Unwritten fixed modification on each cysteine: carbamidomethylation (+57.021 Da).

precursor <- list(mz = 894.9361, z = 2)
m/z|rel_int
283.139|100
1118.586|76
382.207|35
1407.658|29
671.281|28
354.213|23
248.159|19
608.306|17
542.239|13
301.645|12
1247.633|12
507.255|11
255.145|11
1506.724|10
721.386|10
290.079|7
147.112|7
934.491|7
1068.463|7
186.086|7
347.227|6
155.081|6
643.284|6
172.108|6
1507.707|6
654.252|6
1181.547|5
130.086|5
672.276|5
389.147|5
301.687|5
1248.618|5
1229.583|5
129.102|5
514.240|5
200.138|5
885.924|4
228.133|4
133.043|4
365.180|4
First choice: PGQVCEPSGGVLTCVTK
Confidence: 0.99
Not ruled out: n/a
PTMs: only the fixed ones
Molecular formula: C74H125N21O26S2
Theoretical neutral mass: 1787.8546 Da
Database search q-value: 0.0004
Observed mass: 1787.858 Da
Residues the ladder does not order: P1-G2, P7-S8, G9-V11
Explained peaks: {"129.102": "y1-H2O", "130.086": "y1-NH3", "133.043": "Imm-C(cam)", "147.112": "y1", "155.081": "b2", "186.086": "internal GQ", "200.138": "internal QV-CO", "228.133": "internal QV", "248.159": "y2", "255.145": "a3", "283.139": "b3", "290.079": "internal CE", "347.227": "y3", "354.213": "a4", "365.180": "b4-NH3", "382.207": "b4", "389.147": "internal VCE", "507.255": "y4", "514.240": "a5", "542.239": "b5", "608.306": "y5", "643.284": "a6", "654.252": "b6-NH3", "671.281": "b6", "721.386": "y6", "885.924": "prec-H2O++", "934.491": "y9", "1068.463": "b11", "1118.586": "y11", "1181.547": "b12", "1247.633": "y12", "1407.658": "y13", "1506.724": "y14"}

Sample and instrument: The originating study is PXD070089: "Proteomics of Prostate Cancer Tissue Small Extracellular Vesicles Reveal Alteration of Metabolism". This one is from Mus musculus. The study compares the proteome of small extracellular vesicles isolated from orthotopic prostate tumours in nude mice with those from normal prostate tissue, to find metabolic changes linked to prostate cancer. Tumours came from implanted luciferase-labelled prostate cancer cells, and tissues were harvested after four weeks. Conditions of this sample: material: prostate tissue small extracellular vesicles; extract: ultracentrifugation with iodixanol density cushion. Peptides were generated by digestion with trypsin. Data were collected with HCD fragmentation on Q Exactive HF.